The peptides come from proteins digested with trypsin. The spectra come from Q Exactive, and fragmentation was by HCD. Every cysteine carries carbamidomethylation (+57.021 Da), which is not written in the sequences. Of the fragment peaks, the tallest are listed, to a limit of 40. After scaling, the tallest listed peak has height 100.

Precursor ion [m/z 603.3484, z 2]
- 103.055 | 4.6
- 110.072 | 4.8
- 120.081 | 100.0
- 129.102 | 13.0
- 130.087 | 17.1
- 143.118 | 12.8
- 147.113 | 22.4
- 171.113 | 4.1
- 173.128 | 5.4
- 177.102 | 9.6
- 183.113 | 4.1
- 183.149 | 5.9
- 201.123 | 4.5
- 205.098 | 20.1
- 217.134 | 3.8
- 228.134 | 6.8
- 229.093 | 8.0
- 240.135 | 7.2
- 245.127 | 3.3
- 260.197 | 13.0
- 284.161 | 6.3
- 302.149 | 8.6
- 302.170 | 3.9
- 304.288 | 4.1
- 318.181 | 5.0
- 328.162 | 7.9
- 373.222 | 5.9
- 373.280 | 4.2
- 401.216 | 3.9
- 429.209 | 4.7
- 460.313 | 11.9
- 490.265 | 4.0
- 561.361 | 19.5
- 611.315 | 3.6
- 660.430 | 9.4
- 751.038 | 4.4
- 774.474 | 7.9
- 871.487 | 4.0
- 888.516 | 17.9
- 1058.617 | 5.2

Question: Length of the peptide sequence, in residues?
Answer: Residue count: 11.

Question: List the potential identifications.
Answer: FGINNVTSLIK
Reliability: high
Runners-up: none close

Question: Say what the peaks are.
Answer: {"120.081": "immonium F", "147.113": "y1", "205.098": "b2", "561.361": "y5", "888.516": "y8", "130.087": "y1-NH3", "129.102": "y1-H2O", "260.197": "y2", "143.118": "internal-GI-CO", "460.313": "y4", "177.102": "a2", "660.430": "y6", "229.093": "internal-NN", "774.474": "y7", "328.162": "internal-NNV", "228.134": "internal-IN", "284.161": "internal-TSL-H2O", "173.128": "internal-VT-CO", "1058.617": "y10", "318.181": "b3", "429.209": "internal-NNVT", "201.123": "internal-VT", "373.280": "y3", "183.113": "internal-VT-H2O", "171.113": "internal-GI", "871.487": "y8-NH3", "302.170": "internal-TSL"}

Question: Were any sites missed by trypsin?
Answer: The peptide contains none.

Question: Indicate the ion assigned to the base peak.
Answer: The identity of the m/z 120.081 peak is immonium F: the immonium ion of phenylalanine.

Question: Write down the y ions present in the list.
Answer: y1, y2, y3, y4, y5, y6, y7, y8 and y10.